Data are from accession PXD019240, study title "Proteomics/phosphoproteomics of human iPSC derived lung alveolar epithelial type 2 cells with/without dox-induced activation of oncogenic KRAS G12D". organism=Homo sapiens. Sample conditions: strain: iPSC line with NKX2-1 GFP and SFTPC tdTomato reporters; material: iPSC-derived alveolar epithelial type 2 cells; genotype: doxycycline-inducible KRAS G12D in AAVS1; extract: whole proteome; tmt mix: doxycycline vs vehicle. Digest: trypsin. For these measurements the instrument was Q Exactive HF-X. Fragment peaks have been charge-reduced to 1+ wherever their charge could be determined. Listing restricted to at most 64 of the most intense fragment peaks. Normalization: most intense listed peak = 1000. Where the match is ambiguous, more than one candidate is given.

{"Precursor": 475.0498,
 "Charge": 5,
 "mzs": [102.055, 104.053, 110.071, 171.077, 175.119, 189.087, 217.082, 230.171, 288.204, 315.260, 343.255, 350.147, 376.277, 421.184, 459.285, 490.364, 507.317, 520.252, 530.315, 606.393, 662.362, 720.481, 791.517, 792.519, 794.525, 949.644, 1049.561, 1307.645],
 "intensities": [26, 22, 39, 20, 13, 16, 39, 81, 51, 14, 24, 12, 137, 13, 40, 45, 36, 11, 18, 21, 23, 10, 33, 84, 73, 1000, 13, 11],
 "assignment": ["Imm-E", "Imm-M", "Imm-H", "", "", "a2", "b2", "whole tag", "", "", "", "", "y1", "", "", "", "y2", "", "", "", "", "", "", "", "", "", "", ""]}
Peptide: TDEEGK[+229.1629]DVPDHAVLEMK[+229.1629] (tentative, 60%)